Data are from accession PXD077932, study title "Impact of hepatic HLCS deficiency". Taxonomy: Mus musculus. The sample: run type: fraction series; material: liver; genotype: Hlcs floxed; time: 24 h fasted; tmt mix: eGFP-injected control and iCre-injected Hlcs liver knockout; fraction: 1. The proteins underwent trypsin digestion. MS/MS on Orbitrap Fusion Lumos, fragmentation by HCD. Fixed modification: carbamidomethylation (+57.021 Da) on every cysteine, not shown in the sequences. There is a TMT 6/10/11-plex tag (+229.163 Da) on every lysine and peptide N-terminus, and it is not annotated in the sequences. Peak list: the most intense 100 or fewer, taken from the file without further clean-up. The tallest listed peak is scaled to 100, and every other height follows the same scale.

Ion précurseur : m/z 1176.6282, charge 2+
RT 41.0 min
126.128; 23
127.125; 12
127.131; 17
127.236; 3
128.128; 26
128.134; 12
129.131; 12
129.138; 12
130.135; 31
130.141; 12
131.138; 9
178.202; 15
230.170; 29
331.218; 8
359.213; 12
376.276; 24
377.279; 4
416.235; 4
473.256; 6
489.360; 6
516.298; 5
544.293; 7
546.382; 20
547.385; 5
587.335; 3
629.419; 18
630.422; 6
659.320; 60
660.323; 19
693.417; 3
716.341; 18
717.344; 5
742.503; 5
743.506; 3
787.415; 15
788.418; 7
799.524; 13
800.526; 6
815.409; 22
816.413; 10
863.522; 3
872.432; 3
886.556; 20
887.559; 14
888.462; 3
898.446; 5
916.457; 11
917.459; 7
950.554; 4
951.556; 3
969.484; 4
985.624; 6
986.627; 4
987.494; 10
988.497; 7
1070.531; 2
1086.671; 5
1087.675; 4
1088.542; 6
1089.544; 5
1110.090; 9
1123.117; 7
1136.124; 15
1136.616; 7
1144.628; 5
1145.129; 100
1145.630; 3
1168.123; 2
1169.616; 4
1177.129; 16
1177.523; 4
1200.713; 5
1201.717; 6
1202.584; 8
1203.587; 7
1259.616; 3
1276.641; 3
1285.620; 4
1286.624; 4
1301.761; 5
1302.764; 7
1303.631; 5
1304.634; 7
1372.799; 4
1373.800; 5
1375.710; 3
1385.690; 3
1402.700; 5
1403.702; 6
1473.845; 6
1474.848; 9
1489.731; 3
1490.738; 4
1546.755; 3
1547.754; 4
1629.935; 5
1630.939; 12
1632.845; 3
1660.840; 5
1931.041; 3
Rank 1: EGGADGVTATNTVSGLM[Oxidation]GLK
Confidence: high
Alternatives: -
Modified residues: oxidation on M17; Calculated mass: 2351.2408 Da; Precursor mass error: +0.4 ppm; Explained intensity: 77%; Bond coverage: 19 of 19; From protein: Dihydropyrimidine dehydrogenase [NADP(+)] (Dpyd, Q8CHR6); Taxon: Mus musculus; Residues whose order the peaks leave open: none
Labelled peaks: 126.128 [tag reporter] | 127.125 [tag reporter] | 127.131 [tag reporter] | 128.128 [tag reporter] | 128.134 [tag reporter] | 129.131 [tag reporter] | 129.138 [tag reporter] | 130.135 [tag reporter] | 130.141 [tag reporter] | 131.138 [tag reporter] | 230.170 [cleaved tag] | 331.218 [a1] | 359.213 [b1] | 376.276 [y1] | 377.279 [y1 isotope] | 416.235 [b2] | 473.256 [b3] | 489.360 [y2] | 516.298 [a4] | 544.293 [b4] | 546.382 [y3] | 547.385 [y3 isotope] | 629.419 [y4-64] | 630.422 [y4-64 isotope] | 659.320 [b5] | 660.323 [b5 isotope] | 693.417 [y4] | 716.341 [b6] | 717.344 [b6 isotope] | 742.503 [y5-64] | 743.506 [y5-64 isotope] | 787.415 [a7] | 788.418 [a7 isotope] | 799.524 [y6-64] | 800.526 [y6-64 isotope] | 815.409 [b7] | 816.413 [b7 isotope] | 863.522 [y6] | 886.556 [y7-64] | 887.559 [y7-64 isotope] | 888.462 [a8] | 898.446 [b8-18] | 916.457 [b8] | 917.459 [b8 isotope] | 950.554 [y7] | 951.556 [y7 isotope] | 969.484 [b9-18] | 985.624 [y8-64] | 986.627 [y8-64 isotope] | 987.494 [b9] | 988.497 [b9 isotope] | 1070.531 [b10-18] | 1086.671 [y9-64] | 1087.675 [y9-64 isotope] | 1088.542 [b10] | 1089.544 [b10 isotope] | 1144.628 [parent-64(2+)] | 1168.123 [parent-17(2+)] | 1200.713 [y10-64] | 1201.717 [y10-64 isotope] | 1202.584 [b11] | 1203.587 [b11 isotope] | 1285.620 [b12-18] | 1286.624 [b12-18 isotope] | 1301.761 [y11-64] | 1302.764 [y11-64 isotope] | 1303.631 [b12] | 1304.634 [b12 isotope] | 1372.799 [y12-64] | 1373.800 [y12-64 isotope] | 1402.700 [b13] | 1403.702 [b13 isotope] | 1473.845 [y13-64] | 1474.848 [y13-64 isotope] | 1489.731 [b14] | 1490.738 [b14 isotope] | 1546.755 [b15] | 1547.754 [b15 isotope] | 1629.935 [y15-64]